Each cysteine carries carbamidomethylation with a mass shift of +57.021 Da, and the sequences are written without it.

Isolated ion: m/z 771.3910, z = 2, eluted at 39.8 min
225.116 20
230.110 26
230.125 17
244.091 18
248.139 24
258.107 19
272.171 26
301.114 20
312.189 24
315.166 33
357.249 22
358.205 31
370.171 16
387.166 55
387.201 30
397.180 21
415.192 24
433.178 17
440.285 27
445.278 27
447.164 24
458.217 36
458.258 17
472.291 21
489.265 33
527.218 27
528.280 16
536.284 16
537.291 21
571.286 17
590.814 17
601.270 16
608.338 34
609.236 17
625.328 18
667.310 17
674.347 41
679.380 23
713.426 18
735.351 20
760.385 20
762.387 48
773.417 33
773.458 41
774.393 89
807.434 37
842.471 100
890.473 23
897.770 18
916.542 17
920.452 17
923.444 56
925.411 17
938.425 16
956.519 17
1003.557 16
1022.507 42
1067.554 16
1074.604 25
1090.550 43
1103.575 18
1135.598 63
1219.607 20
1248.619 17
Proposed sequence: QFQALM[Oxidation]QAYINAK, probability 90%
Modified residues: oxidation on M6
Molecular formula: C69H108N18O20S
Theoretical neutral mass: 1540.7708 Da
Matched intensity: 21%
Bond coverage: 5 of 12
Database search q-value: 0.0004
Peak assignments:
- a(2), 248.139
- y(3)-17, 315.166
- b(3)-17, 387.166
- y(4), 445.278
- b(5)-17, 571.286
- y(5), 608.338
- y(6), 679.380
- b(6), 735.351
- precursor-18(2+), 762.387
- y(7), 807.434
- y(8)-64, 890.473
- y(9)-64, 1003.557
- y(9), 1067.554

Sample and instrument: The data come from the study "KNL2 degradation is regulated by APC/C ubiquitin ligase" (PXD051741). Source species: Arabidopsis thaliana. Conditions of this sample: extract: IgG bead affinity purification, in-gel tryptic digest. The proteins had been digested by trypsin. Source instrument: maXis.